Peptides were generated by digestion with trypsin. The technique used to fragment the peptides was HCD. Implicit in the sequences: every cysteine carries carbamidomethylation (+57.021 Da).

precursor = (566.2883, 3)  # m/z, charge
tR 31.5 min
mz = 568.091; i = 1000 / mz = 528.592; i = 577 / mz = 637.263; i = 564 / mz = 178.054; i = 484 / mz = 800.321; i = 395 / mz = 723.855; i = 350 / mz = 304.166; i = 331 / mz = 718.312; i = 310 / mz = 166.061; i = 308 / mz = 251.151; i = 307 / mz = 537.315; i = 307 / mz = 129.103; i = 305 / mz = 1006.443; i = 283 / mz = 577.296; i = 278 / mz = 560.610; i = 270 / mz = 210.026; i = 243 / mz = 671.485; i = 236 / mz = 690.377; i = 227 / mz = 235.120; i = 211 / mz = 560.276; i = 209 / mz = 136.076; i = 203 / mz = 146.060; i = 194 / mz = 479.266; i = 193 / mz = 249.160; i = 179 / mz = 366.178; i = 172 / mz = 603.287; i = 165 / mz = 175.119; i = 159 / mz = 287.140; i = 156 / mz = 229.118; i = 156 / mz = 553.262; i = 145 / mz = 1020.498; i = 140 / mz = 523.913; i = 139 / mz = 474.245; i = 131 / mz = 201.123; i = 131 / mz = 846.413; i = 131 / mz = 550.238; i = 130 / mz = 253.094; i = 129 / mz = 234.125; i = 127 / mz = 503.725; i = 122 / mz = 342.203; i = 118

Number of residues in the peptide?
Number of residues: 14.

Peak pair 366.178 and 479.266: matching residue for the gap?
The observed gap, 113.088, agrees with the residue mass of leucine or isoleucine (L/I), 113.084.

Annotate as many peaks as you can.
175.119: y1 +R; 474.245: y4 +NGQ; 603.287: y5 +E; 718.312: y6 +D; 846.413: y7 +K; 1006.443: y8 +C; 503.725: y8(2+); 553.262: y9(2+) +V; 723.855: y12(2+) +DLL; 528.592: y13(3+) +H; 251.151: b2 +IH; 366.178: b3 +D; 479.266: b4 +L; 560.276: p-18(3+); 560.610: p-17(3+); 342.203: int DLL

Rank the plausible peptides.
IHDLLVCKDENGQR
Match probability: 0.99